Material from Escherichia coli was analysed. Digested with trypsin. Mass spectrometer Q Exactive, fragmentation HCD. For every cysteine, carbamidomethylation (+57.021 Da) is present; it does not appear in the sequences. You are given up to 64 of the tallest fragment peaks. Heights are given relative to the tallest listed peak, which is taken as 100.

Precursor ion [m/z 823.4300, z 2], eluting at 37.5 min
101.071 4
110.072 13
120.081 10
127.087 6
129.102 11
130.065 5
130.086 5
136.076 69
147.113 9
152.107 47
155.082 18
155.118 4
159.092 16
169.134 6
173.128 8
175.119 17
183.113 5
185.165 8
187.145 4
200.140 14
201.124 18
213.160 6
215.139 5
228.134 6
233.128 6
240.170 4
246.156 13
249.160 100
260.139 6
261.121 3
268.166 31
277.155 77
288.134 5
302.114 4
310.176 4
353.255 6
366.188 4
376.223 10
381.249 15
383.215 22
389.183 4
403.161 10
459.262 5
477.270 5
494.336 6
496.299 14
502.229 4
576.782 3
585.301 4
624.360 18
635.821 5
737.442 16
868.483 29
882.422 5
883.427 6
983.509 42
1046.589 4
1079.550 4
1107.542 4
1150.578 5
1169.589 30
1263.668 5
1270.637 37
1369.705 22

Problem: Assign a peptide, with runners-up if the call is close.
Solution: YIVTWDMLQIHAR (almost certain)

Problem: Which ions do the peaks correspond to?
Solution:
m/z 101.07: Q immonium
m/z 110.07: H immonium
m/z 136.08: Y immonium
m/z 159.09: W immonium
m/z 173.13: VT-CO internal
m/z 175.12: y1
m/z 183.11: VT-H2O internal
m/z 185.17: IV-CO internal
m/z 201.12: VT internal
m/z 213.16: IV internal
m/z 246.16: y2
m/z 249.16: a2
m/z 260.14: TW-CO internal
m/z 277.16: b2
m/z 288.13: TW internal
m/z 302.11: WD internal
m/z 366.19: y3-NH3
m/z 376.22: b3
m/z 383.22: y3
m/z 403.16: TWD internal
m/z 459.26: b4-H2O
m/z 477.27: b4
m/z 496.30: y4
m/z 502.23: VTWD internal
m/z 576.78: y9-NH3++
m/z 585.30: y9++
m/z 624.36: y5
m/z 635.82: y10++
m/z 737.44: y6
m/z 868.48: y7
m/z 983.51: y8
m/z 1169.59: y9
m/z 1270.64: y10
m/z 1369.71: y11

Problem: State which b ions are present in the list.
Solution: b2, b3 and b4.

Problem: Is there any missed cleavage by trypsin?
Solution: There are none.